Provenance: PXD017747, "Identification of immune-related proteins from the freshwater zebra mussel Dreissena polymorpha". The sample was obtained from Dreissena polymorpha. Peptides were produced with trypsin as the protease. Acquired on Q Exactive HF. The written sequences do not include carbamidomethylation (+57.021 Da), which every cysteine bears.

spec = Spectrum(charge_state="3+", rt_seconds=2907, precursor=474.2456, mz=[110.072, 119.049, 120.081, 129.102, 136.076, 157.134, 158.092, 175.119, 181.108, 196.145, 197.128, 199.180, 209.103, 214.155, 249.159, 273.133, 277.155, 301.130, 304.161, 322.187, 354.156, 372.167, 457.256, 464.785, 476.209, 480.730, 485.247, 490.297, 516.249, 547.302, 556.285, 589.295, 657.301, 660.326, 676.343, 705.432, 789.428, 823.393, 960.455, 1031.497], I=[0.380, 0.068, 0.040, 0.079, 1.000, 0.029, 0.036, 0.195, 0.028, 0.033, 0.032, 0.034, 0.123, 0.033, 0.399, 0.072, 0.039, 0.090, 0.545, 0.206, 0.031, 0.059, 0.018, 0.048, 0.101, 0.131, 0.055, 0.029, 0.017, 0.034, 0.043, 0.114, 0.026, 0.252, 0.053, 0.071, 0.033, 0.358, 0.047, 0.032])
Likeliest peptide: YILAHYAIGDER
Est. probability: 0.99
Mods: none
Elemental formula: C65H97N17O19
Monoisotopic mass: 1419.7147 Da
Error: +0.2 ppm
Share of listed intensity explained: 85%
Cleavages seen: 9 of 11
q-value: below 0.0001
Source protein: H15 domain-containing protein (DPMN_015106, A0A9D4S571)
Location: 97-108
Species: Dreissena polymorpha
Precursor neutral mass: 1419.715 Da
Residues whose order the peaks leave open: Y1-I2, G9-D10
Explained peaks:
  136.076 Y immonium
  304.161 y2
  249.159 a2
  110.072 H immonium
  823.393 y7
  660.326 y6
  322.187 int LAH
  175.119 y1
  480.730 y8²⁺
  209.103 int AH
  589.295 y5
  476.209 y4
  301.130 int HY
  273.133 int HY-CO
  372.167 int AHY
  485.247 int LAHY
  960.455 y8
  277.155 b2
  158.092 y1-NH3
  1031.497 y9
  181.108 int AH-CO
  516.249 y9²⁺